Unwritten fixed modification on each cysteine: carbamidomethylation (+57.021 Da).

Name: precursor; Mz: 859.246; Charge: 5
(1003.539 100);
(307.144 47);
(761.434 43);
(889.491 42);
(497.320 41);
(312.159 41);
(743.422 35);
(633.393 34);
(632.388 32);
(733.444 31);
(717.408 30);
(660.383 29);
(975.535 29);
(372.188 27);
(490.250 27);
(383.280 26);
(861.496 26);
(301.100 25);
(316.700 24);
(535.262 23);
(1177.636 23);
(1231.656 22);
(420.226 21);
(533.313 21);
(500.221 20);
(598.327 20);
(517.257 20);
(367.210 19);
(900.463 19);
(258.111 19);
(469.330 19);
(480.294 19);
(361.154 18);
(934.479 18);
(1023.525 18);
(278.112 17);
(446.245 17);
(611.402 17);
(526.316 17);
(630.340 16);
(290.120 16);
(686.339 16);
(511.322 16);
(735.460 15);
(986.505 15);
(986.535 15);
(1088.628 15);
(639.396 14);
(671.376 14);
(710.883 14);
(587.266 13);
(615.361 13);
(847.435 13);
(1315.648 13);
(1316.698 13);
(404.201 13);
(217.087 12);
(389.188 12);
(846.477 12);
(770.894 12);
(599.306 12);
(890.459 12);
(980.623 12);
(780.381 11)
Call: LLRNYTQNIDTLEQVAGIQRIIQCHGSFATASCLICK (confidence 0.90)
Formula: C184H303N55O57S3; Explained intensity: 44%; Backbone bonds with an ion: 11 of 36; Protein match: NAD-dependent protein deacetylase sirtuin-1 (SIRT1, Q96EB6); Position in protein: 339-375; Protein's organism: Homo sapiens; Residues whose order the peaks leave open: L1-R3, I9-D10, T11-A31, S32-C33, C36-K37
Ions assigned: [(290.12, "y2-NH3"), (307.14, "y2"), (361.15, "int(SCL)"), (383.28, "b3"), (420.23, "y3"), (480.29, "b4-NH3"), (497.32, "b4"), (533.31, "y4"), (535.26, "int(RNYT)"), (632.39, "a5"), (660.38, "b5"), (743.42, "b6-H2O"), (761.43, "b6"), (780.38, "y6"), (861.50, "a7"), (889.49, "b7"), (975.54, "a8"), (986.51, "b8-NH3"), (1003.54, "b8"), (1231.66, "b10"), (1315.65, "b11-NH3")]

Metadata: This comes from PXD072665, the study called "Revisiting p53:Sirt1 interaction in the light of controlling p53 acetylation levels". Sample organism: Homo sapiens. Sample conditions: material: recombinant Sirt1; treatment: DSBU cross-linking; extract: AspN and trypsin digest. For digestion, trypsin was used.